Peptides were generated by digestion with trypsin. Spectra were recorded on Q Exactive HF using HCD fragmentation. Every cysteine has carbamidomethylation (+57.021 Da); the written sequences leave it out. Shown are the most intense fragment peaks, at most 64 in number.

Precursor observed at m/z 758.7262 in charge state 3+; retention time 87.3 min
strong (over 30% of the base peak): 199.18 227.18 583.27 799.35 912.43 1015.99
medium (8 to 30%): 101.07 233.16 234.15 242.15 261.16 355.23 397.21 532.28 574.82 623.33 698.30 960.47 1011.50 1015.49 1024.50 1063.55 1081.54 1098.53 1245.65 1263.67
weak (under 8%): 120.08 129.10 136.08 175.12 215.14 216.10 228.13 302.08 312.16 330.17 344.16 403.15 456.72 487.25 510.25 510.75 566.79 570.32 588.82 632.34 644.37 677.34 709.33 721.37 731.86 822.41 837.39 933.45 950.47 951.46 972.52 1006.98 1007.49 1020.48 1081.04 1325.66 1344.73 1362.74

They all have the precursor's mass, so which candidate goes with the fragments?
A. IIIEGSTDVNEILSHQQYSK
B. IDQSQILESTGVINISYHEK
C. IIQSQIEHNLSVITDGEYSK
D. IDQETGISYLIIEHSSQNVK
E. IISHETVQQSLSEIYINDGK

Answer: C

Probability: 99%
Fragment annotation: 234.15 (y(2)) | 397.21 (y(3)) | 583.27 (y(5)) | 698.30 (y(6)) | 799.35 (y(7)) | 912.43 (y(8)) | 456.72 (y(8)++) | 1011.50 (y(9)) | 1098.53 (y(10)) | 1325.66 (y(12)) | 731.86 (y(13)++) | 960.47 (y(17)++) | 1024.50 (y(18)++) | 1081.04 (y(19)++) | 227.18 (b(2)) | 355.23 (b(3)) | 570.32 (b(5)) | 1063.55 (b(9)) | 532.28 (b(9)++) | 588.82 (b(10)++) | 1263.67 (b(11)) | 632.34 (b(11)++) | 1362.74 (b(12)) | 129.10 (y(1)-H2O) | 951.46 (y(17)-H2O++) | 1015.49 (y(18)-H2O++) | 1015.99 (y(18)-NH3++) | 1245.65 (b(11)-H2O) | 623.33 (b(11)-H2O++) | 1344.73 (b(12)-H2O) | 199.18 (a(2)) | 215.14 (internal IT) | 216.10 (internal QS) | 228.13 (internal NL) | 242.15 (internal IQ) | 312.16 (internal ITD-H2O) | 330.17 (internal ITD) | 344.16 (internal QSQ) | 403.15 (internal TDGE) | 101.07 (imm Q) | 136.08 (imm Y) | 1081.54 (y(19)++ isotope)